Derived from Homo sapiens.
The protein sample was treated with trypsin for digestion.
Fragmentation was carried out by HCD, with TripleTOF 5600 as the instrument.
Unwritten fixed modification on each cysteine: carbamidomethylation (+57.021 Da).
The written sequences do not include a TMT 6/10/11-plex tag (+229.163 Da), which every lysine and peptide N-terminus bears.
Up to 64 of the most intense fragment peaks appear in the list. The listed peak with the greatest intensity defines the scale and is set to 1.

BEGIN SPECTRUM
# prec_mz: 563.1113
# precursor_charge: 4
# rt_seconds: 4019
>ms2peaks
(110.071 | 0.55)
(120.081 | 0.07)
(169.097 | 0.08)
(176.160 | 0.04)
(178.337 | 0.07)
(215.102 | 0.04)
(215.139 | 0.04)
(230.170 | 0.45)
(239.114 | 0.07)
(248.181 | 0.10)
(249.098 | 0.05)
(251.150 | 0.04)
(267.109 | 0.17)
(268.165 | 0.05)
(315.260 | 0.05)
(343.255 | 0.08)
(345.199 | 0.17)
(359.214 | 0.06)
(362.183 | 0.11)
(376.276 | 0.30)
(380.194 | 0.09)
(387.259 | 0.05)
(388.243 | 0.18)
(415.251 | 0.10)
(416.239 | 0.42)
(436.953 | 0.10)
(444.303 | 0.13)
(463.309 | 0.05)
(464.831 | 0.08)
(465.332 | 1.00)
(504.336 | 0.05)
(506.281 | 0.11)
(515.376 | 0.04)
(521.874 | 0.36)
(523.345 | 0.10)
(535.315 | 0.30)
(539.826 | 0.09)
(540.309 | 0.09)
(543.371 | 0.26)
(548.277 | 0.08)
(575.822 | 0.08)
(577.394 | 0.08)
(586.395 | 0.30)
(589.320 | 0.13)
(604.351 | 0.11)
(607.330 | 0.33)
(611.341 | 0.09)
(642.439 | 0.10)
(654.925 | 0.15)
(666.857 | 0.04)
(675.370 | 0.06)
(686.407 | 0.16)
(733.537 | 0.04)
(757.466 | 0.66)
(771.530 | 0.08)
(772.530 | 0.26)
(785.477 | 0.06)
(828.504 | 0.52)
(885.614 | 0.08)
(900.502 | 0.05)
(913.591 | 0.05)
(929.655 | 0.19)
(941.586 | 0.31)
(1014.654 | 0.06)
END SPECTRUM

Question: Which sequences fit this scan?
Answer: ITVVDALHEIPVKK (0.99)

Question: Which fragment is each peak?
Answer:
- 376.276: y_1
- 733.537: y_2
- 929.655: y_4
- 465.332: y_4++
- 521.874: y_5++
- 586.395: y_6++
- 654.925: y_7++
- 436.953: y_7+++
- 343.255: b_1
- 444.303: b_2
- 543.371: b_3
- 642.439: b_4
- 757.466: b_5
- 828.504: b_6
- 941.586: b_7
- 539.826: b_8++
- 604.351: b_9++
- 577.394: y_6-H2O++
- 315.260: a_1
- 515.376: a_3
- 913.591: a_7
- 215.102: int. VD
- 239.114: int. HE-CO
- 249.098: int. HE-H2O
- 251.150: int. LH
- 267.109: int. HE
- 362.183: int. LHE-H2O
- 380.194: int. LHE
- 110.071: immonium H
- 230.170: cleaved tag

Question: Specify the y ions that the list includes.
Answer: y1, y2, y4, y5, y6 and y7.

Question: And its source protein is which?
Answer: Insulin-like growth factor-binding protein 7 (IGFBP7, Q16270), residues 263 to 276.

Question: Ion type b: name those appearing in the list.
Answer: b1, b2, b3, b4, b5, b6, b7, b8 and b9.

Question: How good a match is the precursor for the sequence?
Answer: Against the calculated m/z of 563.1105, the error is +1.5 ppm.